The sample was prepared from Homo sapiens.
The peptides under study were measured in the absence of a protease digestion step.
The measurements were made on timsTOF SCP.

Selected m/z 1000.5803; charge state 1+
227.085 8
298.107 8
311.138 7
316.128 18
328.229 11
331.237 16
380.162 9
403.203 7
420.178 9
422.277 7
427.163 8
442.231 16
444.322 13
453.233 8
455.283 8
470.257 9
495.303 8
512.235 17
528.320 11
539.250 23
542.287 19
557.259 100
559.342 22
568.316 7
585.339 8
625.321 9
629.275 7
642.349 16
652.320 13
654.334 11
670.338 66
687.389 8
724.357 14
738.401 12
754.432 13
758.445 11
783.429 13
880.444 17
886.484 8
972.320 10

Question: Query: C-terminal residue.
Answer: K = lysine.

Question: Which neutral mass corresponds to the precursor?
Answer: From (m/z − 1.00728) × 1 we get 999.573 Da.

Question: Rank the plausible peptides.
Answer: LEAQDLIAK, probability 0.99

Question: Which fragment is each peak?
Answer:
* 331.24 = y3
* 442.23 = b4
* 444.32 = y4
* 470.26 = internal QDLI
* 539.25 = b5-18
* 557.26 = b5
* 559.34 = y5
* 642.35 = a6
* 652.32 = b6-18
* 670.34 = b6
* 687.39 = y6
* 758.45 = y7
* 783.43 = b7

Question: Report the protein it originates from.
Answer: Extended synaptotagmin-1 (ESYT1, Q9BSJ8), residues 654 to 662.